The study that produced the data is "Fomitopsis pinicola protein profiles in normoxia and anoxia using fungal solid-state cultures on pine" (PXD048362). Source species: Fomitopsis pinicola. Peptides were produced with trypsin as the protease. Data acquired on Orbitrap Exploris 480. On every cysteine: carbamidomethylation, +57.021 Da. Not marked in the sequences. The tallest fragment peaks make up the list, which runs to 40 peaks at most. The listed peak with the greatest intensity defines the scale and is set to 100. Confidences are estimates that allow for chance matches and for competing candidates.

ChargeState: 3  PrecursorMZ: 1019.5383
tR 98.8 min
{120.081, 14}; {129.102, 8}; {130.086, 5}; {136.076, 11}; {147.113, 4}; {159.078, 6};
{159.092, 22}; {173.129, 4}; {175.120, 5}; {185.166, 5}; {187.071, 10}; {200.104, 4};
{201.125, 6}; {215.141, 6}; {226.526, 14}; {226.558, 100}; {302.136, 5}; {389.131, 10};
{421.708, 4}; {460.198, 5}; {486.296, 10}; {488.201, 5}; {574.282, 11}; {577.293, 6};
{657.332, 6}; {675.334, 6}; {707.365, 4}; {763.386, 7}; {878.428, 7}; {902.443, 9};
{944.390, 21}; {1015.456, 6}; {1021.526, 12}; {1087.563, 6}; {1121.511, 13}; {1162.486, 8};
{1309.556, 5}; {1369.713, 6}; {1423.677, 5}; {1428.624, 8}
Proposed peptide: TALGGEGAVLETTESAAGILTVIGGLTPADSGK
Chance of being right: 60%
Measured neutral mass: 3055.593 Da
Ions assigned:
{120.081, 14} = ?; {129.102, 8} = y1-H2O; {130.086, 5} = y1-NH3; {136.076, 11} = ?; {147.113, 4} = y1; {159.078, 6} = ?;
{159.092, 22} = ?; {173.129, 4} = ?; {175.120, 5} = ?; {185.166, 5} = ?; {187.071, 10} = ?; {200.104, 4} = ?;
{201.125, 6} = ?; {215.141, 6} = ?; {226.526, 14} = ?; {226.558, 100} = ?; {302.136, 5} = ?; {389.131, 10} = ?;
{421.708, 4} = ?; {460.198, 5} = y5-NH3; {486.296, 10} = ?; {488.201, 5} = ?; {574.282, 11} = y6; {577.293, 6} = ?;
{657.332, 6} = b8; {675.334, 6} = y7; {707.365, 4} = ?; {763.386, 7} = ?; {878.428, 7} = ?; {902.443, 9} = y10;
{944.390, 21} = ?; {1015.456, 6} = ?; {1021.526, 12} = y22-NH3²⁺; {1087.563, 6} = ?; {1121.511, 13} = ?; {1162.486, 8} = ?;
{1309.556, 5} = ?; {1369.713, 6} = ?; {1423.677, 5} = ?; {1428.624, 8} = ?